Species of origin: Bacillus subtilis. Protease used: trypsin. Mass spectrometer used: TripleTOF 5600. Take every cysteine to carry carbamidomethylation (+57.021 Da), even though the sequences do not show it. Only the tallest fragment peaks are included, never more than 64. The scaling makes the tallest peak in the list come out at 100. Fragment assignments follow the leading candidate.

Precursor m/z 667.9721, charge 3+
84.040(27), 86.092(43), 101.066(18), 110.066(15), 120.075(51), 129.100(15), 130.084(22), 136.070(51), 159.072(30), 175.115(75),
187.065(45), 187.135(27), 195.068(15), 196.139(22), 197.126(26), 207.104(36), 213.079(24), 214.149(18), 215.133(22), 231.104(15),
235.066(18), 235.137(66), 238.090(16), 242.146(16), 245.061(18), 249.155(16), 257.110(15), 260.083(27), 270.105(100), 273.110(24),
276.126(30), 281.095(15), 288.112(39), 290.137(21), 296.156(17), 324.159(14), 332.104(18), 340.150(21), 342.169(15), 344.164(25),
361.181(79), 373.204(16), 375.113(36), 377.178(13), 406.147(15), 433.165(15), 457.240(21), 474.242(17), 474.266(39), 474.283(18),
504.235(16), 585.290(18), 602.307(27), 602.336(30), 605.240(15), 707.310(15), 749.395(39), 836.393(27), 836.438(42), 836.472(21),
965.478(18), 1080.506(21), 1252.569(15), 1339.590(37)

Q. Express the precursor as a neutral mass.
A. 2000.894 Da, calculated as (m/z − 1.00728) × 3.

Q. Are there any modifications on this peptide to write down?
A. The answer is no.

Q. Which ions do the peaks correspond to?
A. 361.18 (y3 +ADR), 474.27 (y4 +I), 602.34 (y5 +Q), 749.40 (y6 +F), 836.44 (y7 +S), 965.48 (y8 +E), 1080.51 (y9 +D), 1252.57 (y11 +GD), 1339.59 (y12 +S), 344.16 (y3-NH3), 457.24 (y4-NH3), 585.29 (y5-NH3), 474.24 (y8-H2O++), 270.11 (b3-H2O)

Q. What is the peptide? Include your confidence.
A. GETIYVSGDDESFQIADR [99%]

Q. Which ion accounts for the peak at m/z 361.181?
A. The ion at m/z 361.181 is y3, corresponding to the last 3 residues (ADR), charge 1+.